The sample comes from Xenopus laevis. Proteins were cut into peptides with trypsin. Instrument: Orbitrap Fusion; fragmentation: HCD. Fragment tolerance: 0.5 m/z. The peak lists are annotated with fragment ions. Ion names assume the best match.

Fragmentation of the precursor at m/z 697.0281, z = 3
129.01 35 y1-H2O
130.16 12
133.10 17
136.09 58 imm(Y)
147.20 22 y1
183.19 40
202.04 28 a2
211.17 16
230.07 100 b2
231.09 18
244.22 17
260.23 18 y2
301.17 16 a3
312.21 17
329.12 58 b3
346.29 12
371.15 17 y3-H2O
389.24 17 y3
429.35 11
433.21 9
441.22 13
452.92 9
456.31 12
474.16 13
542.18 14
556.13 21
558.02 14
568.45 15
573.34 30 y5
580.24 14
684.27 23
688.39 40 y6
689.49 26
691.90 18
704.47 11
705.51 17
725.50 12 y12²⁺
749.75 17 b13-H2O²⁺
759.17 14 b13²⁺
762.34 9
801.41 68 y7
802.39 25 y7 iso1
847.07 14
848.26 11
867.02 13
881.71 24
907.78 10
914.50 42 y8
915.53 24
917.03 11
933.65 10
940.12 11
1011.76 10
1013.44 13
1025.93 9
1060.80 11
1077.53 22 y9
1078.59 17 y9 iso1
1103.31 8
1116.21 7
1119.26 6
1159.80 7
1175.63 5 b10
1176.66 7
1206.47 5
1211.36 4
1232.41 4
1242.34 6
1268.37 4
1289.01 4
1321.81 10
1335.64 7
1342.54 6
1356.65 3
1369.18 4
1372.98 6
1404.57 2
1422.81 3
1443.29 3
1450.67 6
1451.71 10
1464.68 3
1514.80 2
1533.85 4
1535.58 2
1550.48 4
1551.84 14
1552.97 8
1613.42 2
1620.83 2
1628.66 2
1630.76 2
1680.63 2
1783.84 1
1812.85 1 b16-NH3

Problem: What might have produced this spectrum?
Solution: NDVPITEDQYLLDALELK
ID confidence: 99%
Could also be: nothing close

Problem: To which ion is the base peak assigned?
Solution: The signal at m/z 230.07 is annotated b2: the first 2 residues (ND), charge 1+.